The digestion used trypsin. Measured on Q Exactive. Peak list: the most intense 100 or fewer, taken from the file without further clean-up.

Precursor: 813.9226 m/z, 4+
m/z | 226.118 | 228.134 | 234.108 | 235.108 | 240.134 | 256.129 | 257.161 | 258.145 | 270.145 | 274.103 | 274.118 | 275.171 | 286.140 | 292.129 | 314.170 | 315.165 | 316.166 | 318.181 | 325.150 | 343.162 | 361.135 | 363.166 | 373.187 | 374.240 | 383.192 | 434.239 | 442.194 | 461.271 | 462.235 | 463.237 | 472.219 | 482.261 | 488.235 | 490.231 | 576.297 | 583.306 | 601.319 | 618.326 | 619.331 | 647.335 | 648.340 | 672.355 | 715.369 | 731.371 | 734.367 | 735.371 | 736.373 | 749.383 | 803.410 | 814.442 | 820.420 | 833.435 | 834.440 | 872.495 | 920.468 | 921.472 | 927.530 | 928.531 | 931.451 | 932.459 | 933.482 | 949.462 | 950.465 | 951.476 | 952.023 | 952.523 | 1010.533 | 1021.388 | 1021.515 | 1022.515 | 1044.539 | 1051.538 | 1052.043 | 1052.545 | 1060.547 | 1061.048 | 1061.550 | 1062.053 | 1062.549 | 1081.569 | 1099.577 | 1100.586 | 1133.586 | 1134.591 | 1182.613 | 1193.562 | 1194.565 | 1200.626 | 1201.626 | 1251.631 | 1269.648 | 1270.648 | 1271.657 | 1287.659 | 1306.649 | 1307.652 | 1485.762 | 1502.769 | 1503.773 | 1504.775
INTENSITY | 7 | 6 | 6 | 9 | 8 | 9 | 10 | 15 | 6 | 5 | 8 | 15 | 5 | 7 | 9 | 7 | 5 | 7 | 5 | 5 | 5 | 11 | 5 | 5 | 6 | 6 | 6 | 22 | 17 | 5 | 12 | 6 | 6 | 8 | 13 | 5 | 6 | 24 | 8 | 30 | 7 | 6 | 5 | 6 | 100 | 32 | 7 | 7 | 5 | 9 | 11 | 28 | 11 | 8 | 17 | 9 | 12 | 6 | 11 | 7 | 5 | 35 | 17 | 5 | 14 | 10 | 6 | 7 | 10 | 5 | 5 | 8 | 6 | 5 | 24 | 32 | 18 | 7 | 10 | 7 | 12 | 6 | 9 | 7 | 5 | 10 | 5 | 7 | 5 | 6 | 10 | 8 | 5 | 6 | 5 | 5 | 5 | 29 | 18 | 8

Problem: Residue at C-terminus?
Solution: K (lysine).

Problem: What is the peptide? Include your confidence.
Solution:
1. FSGAVSSLAELAPGTSFKPVLGDTSVSADSVQK, 99%

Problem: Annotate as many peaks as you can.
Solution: y(7) (734.367) | b(10) (949.462) | y(21)^2+i (1061.048) | y(7)+i (735.371) | y(6) (647.335) | y(15) (1502.769) | y(8) (833.435) | y(21)^2 (1060.547) | internal PGTSFK (618.326) | y(4) (461.271) | y(21)^2+2i (1061.550) | y(15)+i (1503.773) | b(10)+i (950.465) | y(9) (920.468) | b(5) (462.235) | y(2) (275.171) | y(2)-NH3 (258.145) | y(5) (576.297) | b(10)-H2O (931.451) | y(8)+i (834.440) | b(9) (820.420) | b(4) (363.166) | y(2)-H2O (257.161) | b(14)-H2O (1269.648) | y(10) (1021.515) | y(12) (1193.562) | b(2) (235.108) | a(10) (921.472) | internal PGT (256.129) | internal LAE (314.170) | b(12) (1133.586) | b(3)-H2O (274.118) | internal PGTSF (490.231) | b(14)-H2O+i (1270.648) | internal PGTSFK+i (619.331) | y(21)-H2O^2 (1051.538) | y(15)+2i (1504.775) | b(8) (749.383) | b(12)+i (1134.591) | y(21)^2+3i (1062.053) | y(6)+i (648.340) | b(3) (292.129) | y(7)+2i (736.373) | y(6)-H2O^2 (315.165) | internal APG (226.118) | b(10)-H2O+i (932.459) | b(26)-NH3^2 (1251.631) | internal VQ (228.134) | y(21)-H2O^2+i (1052.043) | a(5) (434.239) | b(14) (1287.659) | b(8)-H2O (731.371) | internal PVLGD (482.261) | internal GDTS (361.135) | b(5)+i (463.237) | y(21)-H2O^2+2i (1052.545) | b(11)-H2O (1044.539) | y(3) (374.240) | b(10)+2i (951.476) | internal GDT (274.103) | y(13) (1306.649) | internal PGTS (343.162) | internal LGD (286.140) | y(13)+i (1307.652) | internal PVLGDT (583.306) | y(10)+i (1022.515) | b(14)-H2O+2i (1271.657) | y(12)+i (1194.565)

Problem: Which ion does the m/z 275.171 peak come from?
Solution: The ion y(2) gives the peak at m/z 275.171; it corresponds to the last 2 residues (QK), charge 1+.

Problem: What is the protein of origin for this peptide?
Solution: 2-oxoadipate dehydrogenase complex component E1 (A0A8C4IHJ2), residues 779 to 811.

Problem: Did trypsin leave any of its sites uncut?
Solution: No site was missed.